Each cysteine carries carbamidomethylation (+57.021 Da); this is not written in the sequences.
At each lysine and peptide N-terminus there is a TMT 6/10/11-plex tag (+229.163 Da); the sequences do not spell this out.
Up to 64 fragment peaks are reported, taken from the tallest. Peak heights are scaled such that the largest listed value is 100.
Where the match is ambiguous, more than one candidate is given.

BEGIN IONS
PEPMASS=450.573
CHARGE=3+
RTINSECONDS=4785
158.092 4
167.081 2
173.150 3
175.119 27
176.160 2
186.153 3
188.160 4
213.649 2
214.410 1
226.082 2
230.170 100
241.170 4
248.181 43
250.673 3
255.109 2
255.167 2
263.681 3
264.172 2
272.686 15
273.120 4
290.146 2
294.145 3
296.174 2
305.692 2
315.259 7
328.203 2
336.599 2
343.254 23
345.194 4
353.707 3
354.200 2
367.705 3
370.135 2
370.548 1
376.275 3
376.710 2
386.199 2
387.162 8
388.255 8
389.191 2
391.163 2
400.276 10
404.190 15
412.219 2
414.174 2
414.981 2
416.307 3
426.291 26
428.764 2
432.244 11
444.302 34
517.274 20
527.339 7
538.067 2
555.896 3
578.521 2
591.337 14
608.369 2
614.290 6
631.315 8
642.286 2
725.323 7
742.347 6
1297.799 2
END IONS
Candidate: LTM[Oxidation]QNLNDR
ID confidence: 60%
Not ruled out: ITM[Oxidation]QNLNDR (prob. 35%)
Peak labels (first sequence): y1+ (175.12) | y2+ (290.15) | y3+ (404.19) | y4+ (517.27) | y5+ (631.32) | b1+ (343.25) | b2+ (444.30) | b3+ (591.34) | y1-NH3+ (158.09) | y2-NH3+ (273.12) | y3-NH3+ (387.16) | y5-NH3+ (614.29) | y6-NH3+ (742.35) | b2-H2O+ (426.29) | b3-CH4SO+ (527.34) | a1+ (315.26) | a2+ (416.31) | tag ion (230.17)

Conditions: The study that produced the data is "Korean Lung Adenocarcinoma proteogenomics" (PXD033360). Taxonomy: Homo sapiens. The proteins were cleaved with trypsin. Measured on Q Exactive (HCD).